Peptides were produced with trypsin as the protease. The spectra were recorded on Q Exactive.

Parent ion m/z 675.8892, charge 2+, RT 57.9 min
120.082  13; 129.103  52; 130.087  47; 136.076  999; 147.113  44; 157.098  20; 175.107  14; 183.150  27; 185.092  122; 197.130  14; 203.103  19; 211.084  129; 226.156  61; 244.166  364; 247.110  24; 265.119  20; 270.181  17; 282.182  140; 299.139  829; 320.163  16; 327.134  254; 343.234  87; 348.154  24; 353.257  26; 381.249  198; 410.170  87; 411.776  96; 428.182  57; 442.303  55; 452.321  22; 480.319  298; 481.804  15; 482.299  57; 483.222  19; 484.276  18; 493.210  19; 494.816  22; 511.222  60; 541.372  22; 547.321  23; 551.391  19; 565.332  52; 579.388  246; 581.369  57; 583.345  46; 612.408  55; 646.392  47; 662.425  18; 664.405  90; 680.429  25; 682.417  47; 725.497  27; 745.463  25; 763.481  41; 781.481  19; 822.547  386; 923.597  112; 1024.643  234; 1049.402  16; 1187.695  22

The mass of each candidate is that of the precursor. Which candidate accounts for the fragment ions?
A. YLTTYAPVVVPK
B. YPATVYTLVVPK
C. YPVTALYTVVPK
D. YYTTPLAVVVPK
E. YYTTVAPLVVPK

The answer is D, YYTTPLAVVVPK.

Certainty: 0.99
Identified fragments: 129.103 = y(1)-18; 130.087 = y(1)-17; 136.076 = immonium Y; 147.113 = y(1); 175.107 = internal TT-28; 185.092 = internal TT-18; 197.130 = internal VP; 203.103 = internal TT; 226.156 = y(2)-18; 244.166 = y(2); 247.110 = internal YT-18; 265.119 = internal YT; 270.181 = internal AVV; 282.182 = internal PLA; 299.139 = a(2); 327.134 = b(2); 343.234 = y(3); 381.249 = internal PLAV; 410.170 = b(3)-18; 411.776 = y(8)^2; 428.182 = b(3); 442.303 = y(4); 480.319 = internal PLAVV; 511.222 = b(4)-18; 541.372 = y(5); 579.388 = internal PLAVVV; 612.408 = y(6); 725.497 = y(7); 822.547 = y(8); 923.597 = y(9); 1024.643 = y(10); 1187.695 = y(11)